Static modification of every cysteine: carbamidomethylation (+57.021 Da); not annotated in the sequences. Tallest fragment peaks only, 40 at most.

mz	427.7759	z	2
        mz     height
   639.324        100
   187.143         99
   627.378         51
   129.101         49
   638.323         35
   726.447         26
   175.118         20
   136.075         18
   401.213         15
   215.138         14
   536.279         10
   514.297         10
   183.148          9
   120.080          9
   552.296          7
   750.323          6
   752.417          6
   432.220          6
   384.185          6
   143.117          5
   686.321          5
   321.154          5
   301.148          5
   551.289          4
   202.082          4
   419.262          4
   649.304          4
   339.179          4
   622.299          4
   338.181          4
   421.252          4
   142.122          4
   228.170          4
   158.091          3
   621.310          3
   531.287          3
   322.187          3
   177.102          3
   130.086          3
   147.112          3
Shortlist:
1) KVLIPER (99%)
Modifications: none; Theoretical neutral mass: 853.5385 Da; Intensity explained: 24%; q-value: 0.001; Source protein: WDHD1/CFT4 second beta-propeller domain-containing protein (ctf-4, Q19520); Position in protein: 435-441; Organism: Caenorhabditis elegans; Measured neutral mass: 853.537 Da
Peak identities:
627.378 → y5
726.447 → y6
175.118 → y1
401.213 → y3
514.297 → y4
384.185 → y3-17
419.262 → parent-17(2+)
228.170 → b2
158.091 → y1-17

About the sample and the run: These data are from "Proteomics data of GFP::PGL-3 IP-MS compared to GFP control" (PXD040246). Derived from Caenorhabditis elegans. Proteins were proteolysed with trypsin. The instrument in this experiment was Orbitrap Exploris 480; ions were fragmented by HCD.